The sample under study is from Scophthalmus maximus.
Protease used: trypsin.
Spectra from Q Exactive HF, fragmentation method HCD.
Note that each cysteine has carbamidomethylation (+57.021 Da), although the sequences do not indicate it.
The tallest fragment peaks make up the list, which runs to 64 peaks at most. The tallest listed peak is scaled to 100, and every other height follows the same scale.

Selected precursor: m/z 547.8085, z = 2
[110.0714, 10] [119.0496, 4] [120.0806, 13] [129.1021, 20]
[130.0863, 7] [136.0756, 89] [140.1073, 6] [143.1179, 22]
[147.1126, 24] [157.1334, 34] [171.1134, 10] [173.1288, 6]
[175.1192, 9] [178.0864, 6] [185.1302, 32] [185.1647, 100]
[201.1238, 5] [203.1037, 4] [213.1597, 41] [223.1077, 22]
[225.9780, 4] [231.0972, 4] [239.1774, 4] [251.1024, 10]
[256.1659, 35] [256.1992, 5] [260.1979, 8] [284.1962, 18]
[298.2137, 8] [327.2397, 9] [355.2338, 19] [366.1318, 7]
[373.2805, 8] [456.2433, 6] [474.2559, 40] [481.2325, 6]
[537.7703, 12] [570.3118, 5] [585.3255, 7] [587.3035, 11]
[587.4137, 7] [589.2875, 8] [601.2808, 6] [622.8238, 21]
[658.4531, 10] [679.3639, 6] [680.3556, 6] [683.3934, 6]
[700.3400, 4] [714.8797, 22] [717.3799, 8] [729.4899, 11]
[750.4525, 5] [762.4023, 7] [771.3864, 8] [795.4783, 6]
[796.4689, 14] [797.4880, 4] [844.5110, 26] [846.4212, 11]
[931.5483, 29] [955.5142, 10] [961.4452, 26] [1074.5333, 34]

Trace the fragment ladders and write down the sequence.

The neutral mass is 1093.602 Da for the 2+ precursor at m/z 547.8085.

Stepping through the y ions from the C-terminus, beginning from water plus a proton (19.018):
y1 147.1126: +128.0948 = K
y2 260.1979: +113.0853 = L/I
y3 373.2805: +113.0826 = L/I
y5 587.4137: +214.1332 = tentatively L/I + T, order unknown
y6 658.4531: +71.0394 = A
y7 729.4899: +71.0368 = A
y8 844.5110: +115.0211 = D
y9 931.5483: +87.0373 = S
Last y -> MH+ (whole peptide): 163.06 = Y

In the b series, reading runs from the N-terminus and begins at a proton (1.007):
b2 251.1024: +250.0951 = tentatively S + Y, order unknown
b3 366.1318: +115.0294 = D

Result: YSDAA{214.1332}LLK, incomplete where a mass is shown. Leu and Ile weigh the same, so both are written L.

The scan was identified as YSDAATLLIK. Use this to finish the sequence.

TL accounts for the 214.1332 gap (calc. 214.132).
Peptide mass: 1093.602 Da (calculated).

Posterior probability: 99%
Labelled peaks:
m/z 147.11: y1 +K
m/z 260.20: y2 +I
m/z 373.28: y3 +L
m/z 587.41: y5 +TL
m/z 658.45: y6 +A
m/z 729.49: y7 +A
m/z 844.51: y8 +D
m/z 931.55: y9 +S
m/z 251.10: b2 +YS
m/z 366.13: b3 +D
m/z 129.10: y1-H2O
m/z 130.09: y1-NH3
m/z 223.11: a2
m/z 136.08: immonium Y
Another precursor seems to contribute: LVAIAVIDEKDPTEK, charge 3, m/z 547.64; its peaks: b2 213.16, b3 284.20, y4 474.26, y5 589.29, y6 717.38, y7 846.42, y8 961.45, y9 1074.53